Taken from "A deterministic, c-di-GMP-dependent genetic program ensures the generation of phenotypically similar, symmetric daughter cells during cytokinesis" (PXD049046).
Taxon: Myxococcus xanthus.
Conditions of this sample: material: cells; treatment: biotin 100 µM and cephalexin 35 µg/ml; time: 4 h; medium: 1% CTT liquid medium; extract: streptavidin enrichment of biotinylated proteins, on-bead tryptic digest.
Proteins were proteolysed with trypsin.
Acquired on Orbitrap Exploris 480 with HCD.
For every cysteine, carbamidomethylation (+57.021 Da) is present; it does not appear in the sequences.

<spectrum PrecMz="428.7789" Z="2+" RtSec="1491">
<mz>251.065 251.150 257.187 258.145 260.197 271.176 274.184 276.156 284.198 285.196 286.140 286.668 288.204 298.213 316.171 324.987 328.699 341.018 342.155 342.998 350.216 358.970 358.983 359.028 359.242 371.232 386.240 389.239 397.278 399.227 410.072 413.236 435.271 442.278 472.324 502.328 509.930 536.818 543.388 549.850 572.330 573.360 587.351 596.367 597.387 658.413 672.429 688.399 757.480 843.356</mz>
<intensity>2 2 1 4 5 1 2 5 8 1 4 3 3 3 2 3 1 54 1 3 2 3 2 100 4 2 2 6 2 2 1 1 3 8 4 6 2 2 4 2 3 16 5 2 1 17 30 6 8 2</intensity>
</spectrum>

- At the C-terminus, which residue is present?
  Lysine (K)

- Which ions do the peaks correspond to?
  y2: 276.156
y3: 389.239
y4: 502.328
y5: 573.360
y6: 672.429
b3: 284.198
y2-H2O: 258.145
y3-H2O: 371.232
internal ALL: 298.213
internal LVAL: 397.278

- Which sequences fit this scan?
  ALVALLEK (confidence 0.99)